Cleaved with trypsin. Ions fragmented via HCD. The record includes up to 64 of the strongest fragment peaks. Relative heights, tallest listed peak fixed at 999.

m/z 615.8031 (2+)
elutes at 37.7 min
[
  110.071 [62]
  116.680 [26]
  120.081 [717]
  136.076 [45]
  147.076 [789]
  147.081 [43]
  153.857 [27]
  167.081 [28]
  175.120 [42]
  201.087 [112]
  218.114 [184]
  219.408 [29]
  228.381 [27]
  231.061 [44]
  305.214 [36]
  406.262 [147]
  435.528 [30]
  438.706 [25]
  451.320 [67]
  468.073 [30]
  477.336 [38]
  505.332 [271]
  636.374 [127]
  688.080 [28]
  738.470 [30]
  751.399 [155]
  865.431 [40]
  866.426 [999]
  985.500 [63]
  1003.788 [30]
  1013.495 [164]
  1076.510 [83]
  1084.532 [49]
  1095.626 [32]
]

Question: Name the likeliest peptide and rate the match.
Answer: (tmtpro)-TVMDDFAQ
Conf.: 0.99
Not ruled out: n/a

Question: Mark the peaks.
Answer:
- imm. F, 120.081
- y1, 147.076
- y2-NH3, 201.087
- y2, 218.114
- DD internal, 231.061
- intact tag, 305.214
- b1, 406.262
- a2, 477.336
- b2, 505.332
- b3, 636.374
- b4, 751.399
- b5, 866.426
- a6, 985.500
- b6, 1013.495
- b7, 1084.532

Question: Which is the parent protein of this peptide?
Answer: Albumin (Alb, P07724), residues 570 to 577.

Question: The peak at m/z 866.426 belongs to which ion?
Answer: The ion observed at m/z 866.426 is b5. It represents the first 5 residues (TVMDD), charge 1+.

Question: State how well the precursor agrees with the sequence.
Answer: Using the theoretical m/z of 615.8034, one obtains an error of -0.5 ppm.